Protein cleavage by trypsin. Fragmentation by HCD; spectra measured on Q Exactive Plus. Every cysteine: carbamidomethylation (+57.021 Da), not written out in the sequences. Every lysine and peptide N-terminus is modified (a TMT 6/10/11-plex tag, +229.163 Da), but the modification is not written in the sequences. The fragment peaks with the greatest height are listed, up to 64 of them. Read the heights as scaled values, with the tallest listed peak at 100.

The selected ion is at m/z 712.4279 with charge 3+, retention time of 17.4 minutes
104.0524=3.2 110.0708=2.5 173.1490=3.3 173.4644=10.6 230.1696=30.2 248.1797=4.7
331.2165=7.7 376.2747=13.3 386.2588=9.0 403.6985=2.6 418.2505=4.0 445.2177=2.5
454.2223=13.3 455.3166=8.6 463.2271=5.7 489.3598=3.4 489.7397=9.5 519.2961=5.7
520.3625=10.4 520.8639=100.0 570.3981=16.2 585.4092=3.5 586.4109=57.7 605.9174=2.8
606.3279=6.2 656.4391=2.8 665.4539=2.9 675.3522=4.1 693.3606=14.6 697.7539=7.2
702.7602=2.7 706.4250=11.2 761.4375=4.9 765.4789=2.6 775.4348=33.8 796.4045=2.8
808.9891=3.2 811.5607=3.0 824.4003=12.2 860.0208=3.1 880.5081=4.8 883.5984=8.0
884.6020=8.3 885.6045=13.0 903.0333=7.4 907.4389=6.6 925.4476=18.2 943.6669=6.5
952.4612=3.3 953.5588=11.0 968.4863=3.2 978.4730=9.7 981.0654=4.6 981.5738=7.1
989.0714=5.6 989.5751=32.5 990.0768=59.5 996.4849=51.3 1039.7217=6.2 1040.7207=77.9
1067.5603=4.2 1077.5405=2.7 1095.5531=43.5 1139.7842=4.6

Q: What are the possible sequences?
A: TSTSSMTAVPKPLK (confident)

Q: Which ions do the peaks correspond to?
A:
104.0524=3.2 [Imm-M] 110.0708=2.5 [none] 173.1490=3.3 [none] 173.4644=10.6 [none] 230.1696=30.2 [whole tag] 248.1797=4.7 [none]
331.2165=7.7 [b1] 376.2747=13.3 [y1] 386.2588=9.0 [none] 403.6985=2.6 [none] 418.2505=4.0 [b2] 445.2177=2.5 [none]
454.2223=13.3 [none] 455.3166=8.6 [PK internal] 463.2271=5.7 [none] 489.3598=3.4 [y2] 489.7397=9.5 [none] 519.2961=5.7 [b3]
520.3625=10.4 [none] 520.8639=100.0 [y5++] 570.3981=16.2 [y6++] 585.4092=3.5 [none] 586.4109=57.7 [y3] 605.9174=2.8 [y7++]
606.3279=6.2 [b4] 656.4391=2.8 [y8++] 665.4539=2.9 [PKPL internal] 675.3522=4.1 [b5-H2O] 693.3606=14.6 [b5] 697.7539=7.2 [none]
702.7602=2.7 [none] 706.4250=11.2 [parent-H2O+++] 761.4375=4.9 [none] 765.4789=2.6 [y10++] 775.4348=33.8 [b11++] 796.4045=2.8 [a6]
808.9891=3.2 [y11++] 811.5607=3.0 [none] 824.4003=12.2 [b6] 860.0208=3.1 [none] 880.5081=4.8 [b13++] 883.5984=8.0 [none]
884.6020=8.3 [none] 885.6045=13.0 [none] 903.0333=7.4 [y13++] 907.4389=6.6 [b7-H2O] 925.4476=18.2 [b7] 943.6669=6.5 [y4]
952.4612=3.3 [none] 953.5588=11.0 [none] 968.4863=3.2 [a8] 978.4730=9.7 [b8-H2O] 981.0654=4.6 [none] 981.5738=7.1 [none]
989.0714=5.6 [none] 989.5751=32.5 [none] 990.0768=59.5 [none] 996.4849=51.3 [b8] 1039.7217=6.2 [none] 1040.7207=77.9 [y5]
1067.5603=4.2 [a9] 1077.5405=2.7 [b9-H2O] 1095.5531=43.5 [b9] 1139.7842=4.6 [y6]

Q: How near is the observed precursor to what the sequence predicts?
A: The error is -1.0 ppm, given a calculated m/z of 712.4286.

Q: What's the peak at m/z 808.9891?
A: m/z 808.9891 corresponds to y11++, i.e. the last 11 residues (SSMTAVPKPLK), charge 2+.